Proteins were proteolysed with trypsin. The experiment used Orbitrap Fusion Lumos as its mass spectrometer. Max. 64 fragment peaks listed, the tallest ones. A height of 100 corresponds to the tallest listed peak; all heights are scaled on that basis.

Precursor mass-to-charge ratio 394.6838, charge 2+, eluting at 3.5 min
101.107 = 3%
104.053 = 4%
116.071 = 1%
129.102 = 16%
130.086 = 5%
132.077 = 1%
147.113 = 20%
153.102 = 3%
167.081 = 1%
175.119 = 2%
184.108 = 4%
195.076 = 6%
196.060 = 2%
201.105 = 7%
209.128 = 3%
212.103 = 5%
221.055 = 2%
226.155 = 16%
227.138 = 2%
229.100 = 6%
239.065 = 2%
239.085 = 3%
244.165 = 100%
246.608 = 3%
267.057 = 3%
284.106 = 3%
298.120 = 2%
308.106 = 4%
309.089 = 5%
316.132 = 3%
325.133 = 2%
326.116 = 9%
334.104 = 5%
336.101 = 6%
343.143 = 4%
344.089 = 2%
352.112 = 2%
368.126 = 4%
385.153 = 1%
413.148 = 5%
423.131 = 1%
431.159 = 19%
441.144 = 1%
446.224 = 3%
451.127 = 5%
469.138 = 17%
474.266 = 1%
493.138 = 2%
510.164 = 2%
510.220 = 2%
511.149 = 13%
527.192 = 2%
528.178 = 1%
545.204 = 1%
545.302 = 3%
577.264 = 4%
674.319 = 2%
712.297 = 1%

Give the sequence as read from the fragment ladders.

The precursor is at m/z 394.6838, its charge is 2+, and its neutral mass is 787.353 Da.

y ladder as read from the C-terminus, with water plus a proton (19.018) as the base:
y1 147.113: +128.095 = K
y2 244.165: +97.052 = P
y4 446.224: +202.059 = possibly A + M, or D + S (order not shown)
y5 577.264: +131.040 = M
y6 674.319: +97.055 = P
Final y -> MH+: 114.04 = N

b ions: N-terminus first, starting mass one proton (1.007):
b2 212.103: +211.096 = possibly N + P (order not shown)
b3 343.143: +131.040 = M
b5 545.204: +202.061 = possibly A + M, or D + S (order not shown)
Remainder from the last b ion to MH+ minus water: 225.15 = possibly K + P (order not shown)

Reading, N- to C-terminus: NPM[gap 202.061]PK (unresolved stretches are given as masses).

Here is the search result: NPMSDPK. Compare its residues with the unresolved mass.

SD accounts for the 202.061 gap (calc. 202.059).
Its calculated mass is 787.353 Da, and the precursor gives 787.353.

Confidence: 99%
Interpreted peaks:
101.107 → imm. K
104.053 → imm. M
129.102 → y1-H2O
130.086 → y1-NH3
147.113 → y1
184.108 → a2
195.076 → b2-NH3
201.105 → PM-CO internal
212.103 → b2
226.155 → y2-H2O
227.138 → y2-NH3
229.100 → PM internal
244.165 → y2
298.120 → PMS-H2O internal
316.132 → PMS internal
325.133 → b3-H2O
326.116 → b3-NH3
334.104 → MSD internal
343.143 → b3
413.148 → b4-NH3
431.159 → PMSD internal
446.224 → y4
527.192 → b5-H2O
528.178 → b5-NH3
545.204 → b5
577.264 → y5
674.319 → y6